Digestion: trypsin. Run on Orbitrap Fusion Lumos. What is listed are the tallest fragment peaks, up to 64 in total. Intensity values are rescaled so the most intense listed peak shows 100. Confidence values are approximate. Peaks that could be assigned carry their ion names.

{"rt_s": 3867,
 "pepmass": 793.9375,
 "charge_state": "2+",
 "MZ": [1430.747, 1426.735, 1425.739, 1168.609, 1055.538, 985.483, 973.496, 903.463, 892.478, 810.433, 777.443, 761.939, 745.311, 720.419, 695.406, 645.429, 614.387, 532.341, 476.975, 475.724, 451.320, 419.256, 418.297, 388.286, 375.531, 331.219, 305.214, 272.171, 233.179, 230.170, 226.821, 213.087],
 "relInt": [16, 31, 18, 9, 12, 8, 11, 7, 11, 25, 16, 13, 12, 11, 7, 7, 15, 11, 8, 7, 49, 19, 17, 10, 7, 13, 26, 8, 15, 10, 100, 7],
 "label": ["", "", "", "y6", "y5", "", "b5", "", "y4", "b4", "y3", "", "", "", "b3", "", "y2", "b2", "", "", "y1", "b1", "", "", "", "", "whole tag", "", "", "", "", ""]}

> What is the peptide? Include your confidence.
[+304.2071]-NIYDYYK[+304.2071]
Conf.: 0.99